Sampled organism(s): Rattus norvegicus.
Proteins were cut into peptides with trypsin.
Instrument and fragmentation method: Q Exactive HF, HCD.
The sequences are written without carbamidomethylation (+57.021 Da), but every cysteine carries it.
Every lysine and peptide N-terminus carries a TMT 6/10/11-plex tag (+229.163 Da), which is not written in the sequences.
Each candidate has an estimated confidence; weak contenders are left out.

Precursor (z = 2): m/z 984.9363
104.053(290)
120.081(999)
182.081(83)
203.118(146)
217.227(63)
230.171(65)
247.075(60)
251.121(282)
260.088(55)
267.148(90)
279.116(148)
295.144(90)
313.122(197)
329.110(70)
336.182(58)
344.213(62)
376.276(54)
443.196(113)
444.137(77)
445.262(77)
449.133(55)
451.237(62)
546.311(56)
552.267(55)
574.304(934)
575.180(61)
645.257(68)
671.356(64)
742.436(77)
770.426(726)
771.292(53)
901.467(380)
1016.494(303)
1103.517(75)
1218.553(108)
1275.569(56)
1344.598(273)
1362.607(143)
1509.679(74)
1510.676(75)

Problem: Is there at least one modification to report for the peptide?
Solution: Modifications to report: none.

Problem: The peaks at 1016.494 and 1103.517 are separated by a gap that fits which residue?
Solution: The interval measures 87.023 and matches serine (S), residue mass 87.032.

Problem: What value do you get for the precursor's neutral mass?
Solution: That works out to 1967.858 Da: (m/z − 1.00728) × 2.

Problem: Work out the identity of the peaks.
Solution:
182.081,y1
313.122,y2
344.213,b1
445.262,b2
574.304,b3
671.356,b4
770.426,b5
901.467,b6
1016.494,b7
1103.517,b8
1218.553,b9
1275.569,b10
1362.607,b11
1509.679,b12
1344.598,b11-H2O
546.311,a3
742.436,a5
247.075,int MD
251.121,int FM-CO
260.088,int SDG
267.148,int FF-CO
279.116,int FM
295.144,int FF
443.196,int PVMD
449.133,int MDSD
645.257,int PVMDSD
104.053,imm. M
120.081,imm. F
230.171,intact tag
1510.676,b12 13C

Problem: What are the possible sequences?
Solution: NTEPVMDSDGSFFMY - very high, 99%